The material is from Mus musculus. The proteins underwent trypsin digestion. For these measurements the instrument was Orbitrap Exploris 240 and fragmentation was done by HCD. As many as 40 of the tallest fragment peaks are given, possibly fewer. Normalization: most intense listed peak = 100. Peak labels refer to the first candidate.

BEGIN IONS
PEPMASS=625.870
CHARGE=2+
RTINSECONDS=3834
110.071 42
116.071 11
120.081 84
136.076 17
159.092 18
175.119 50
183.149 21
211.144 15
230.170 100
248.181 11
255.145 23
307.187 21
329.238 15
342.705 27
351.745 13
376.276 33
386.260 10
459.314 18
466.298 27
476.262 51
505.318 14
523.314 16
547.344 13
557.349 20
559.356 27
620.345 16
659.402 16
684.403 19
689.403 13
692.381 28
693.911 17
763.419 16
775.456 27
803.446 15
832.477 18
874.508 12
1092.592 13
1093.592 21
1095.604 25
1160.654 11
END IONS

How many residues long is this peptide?
9 residues in total.

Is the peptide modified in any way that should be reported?
Yes, report a TMT 6/10/11-plex tag on the N-terminus.

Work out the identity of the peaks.
mz,ion
120.08,immonium F
175.12,y1
230.17,whole tag
559.36,y5
692.38,b4
763.42,b5

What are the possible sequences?
[TMT6plex]-FSLDALSLR
Reliability: 99%

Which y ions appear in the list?
y1 and y5.

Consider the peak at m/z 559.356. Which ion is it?
Identity of m/z 559.356: y5 - the last 5 residues (ALSLR), charge 1+.

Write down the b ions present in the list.
b4 and b5.